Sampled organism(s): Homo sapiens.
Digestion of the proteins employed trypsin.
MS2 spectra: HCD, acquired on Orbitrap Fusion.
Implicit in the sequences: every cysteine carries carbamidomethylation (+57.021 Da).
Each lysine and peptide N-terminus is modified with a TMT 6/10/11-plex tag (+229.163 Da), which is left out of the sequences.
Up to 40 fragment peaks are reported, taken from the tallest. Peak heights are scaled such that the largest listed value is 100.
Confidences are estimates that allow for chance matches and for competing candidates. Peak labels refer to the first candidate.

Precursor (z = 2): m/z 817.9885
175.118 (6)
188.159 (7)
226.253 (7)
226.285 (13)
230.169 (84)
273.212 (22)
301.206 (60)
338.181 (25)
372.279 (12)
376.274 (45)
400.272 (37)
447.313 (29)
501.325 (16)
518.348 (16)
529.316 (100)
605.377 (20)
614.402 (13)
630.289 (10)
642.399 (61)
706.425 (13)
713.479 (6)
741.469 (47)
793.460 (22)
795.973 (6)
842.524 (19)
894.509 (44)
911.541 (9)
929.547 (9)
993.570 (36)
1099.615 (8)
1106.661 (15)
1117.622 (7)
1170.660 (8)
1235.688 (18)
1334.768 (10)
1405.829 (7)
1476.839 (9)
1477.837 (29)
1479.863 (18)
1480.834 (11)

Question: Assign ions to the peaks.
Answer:
b3+	529.316
whole tag	230.169
b4+	642.399
b1+	301.206
b5+	741.469
y1+	376.274
y7+	894.509
b2+	400.272
y8+	993.570
y2+	447.313
y6+	793.460
a1+	273.212
y4+	605.377
b6+	842.524
y10+	1235.688
a3+	501.325
y3+	518.348
y9+	1106.661
a4+	614.402
y5+	706.425
a2+	372.279
y11+	1334.768
b7-H2O+	911.541
b7+	929.547
b10-H2O+	1170.660
b9-H2O+	1099.615
b9+	1117.622

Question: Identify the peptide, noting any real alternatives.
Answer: AVEIVTSTSAAK (0.99)